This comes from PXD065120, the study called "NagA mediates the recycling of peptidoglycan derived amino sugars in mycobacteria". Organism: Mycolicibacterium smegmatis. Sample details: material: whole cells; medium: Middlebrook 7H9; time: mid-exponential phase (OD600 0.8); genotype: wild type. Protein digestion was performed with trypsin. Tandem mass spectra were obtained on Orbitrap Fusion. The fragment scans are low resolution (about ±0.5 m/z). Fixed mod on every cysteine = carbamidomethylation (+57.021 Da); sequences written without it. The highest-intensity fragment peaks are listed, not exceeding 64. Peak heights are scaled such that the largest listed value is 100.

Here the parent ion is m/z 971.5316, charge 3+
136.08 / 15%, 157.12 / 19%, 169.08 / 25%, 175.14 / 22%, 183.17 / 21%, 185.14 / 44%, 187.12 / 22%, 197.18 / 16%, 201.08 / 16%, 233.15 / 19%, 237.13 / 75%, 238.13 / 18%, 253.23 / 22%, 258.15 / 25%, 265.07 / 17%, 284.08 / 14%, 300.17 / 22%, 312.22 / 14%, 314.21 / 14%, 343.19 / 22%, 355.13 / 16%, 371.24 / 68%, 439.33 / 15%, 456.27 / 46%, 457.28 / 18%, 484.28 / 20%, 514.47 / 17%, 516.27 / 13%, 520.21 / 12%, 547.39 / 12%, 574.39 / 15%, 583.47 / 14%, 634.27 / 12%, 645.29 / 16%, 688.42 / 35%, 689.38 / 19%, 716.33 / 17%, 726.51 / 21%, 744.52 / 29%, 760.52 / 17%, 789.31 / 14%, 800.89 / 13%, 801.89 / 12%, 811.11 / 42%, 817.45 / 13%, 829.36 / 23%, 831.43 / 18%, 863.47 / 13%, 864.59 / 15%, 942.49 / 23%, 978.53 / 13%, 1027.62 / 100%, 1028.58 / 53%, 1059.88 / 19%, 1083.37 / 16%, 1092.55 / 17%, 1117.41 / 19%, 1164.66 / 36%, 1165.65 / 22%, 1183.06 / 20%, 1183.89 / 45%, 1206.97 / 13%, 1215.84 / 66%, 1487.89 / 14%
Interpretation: LAEGIPVDGM(ox)EALLPLLHPIEPTTLTR (very strong, 99%)
Modifications: oxidation on M10
Elemental formula: C131H218N32O40S
Monoisotopic mass: 2911.5729 Da
Explained intensity: 45%
Protein's organism: Mycolicibacterium smegmatis
Identified fragments: 175.14 is y1 +R, 688.42 is y6, 817.45 is y7 +E, 1027.62 is y9 +PI, 514.47 is y9^2+, 1164.66 is y10 +H, 1487.89 is y13 +PLL, 744.52 is y13^2+, 800.89 is y14^2+ +L, 1059.88 is y19^2+, 1117.41 is y20^2+ +D, 185.14 is b2 +LA, 314.21 is b3 +E, 371.24 is b4 +G, 484.28 is b5 +I, 258.15 is y2-H2O, 574.39 is y5-NH3, 343.19 is a4, 456.27 is a5, 157.12 is a2 or y1-H2O, 689.38 is y6 M+1, 1028.58 is y9 M+1, 1165.65 is y10 M+1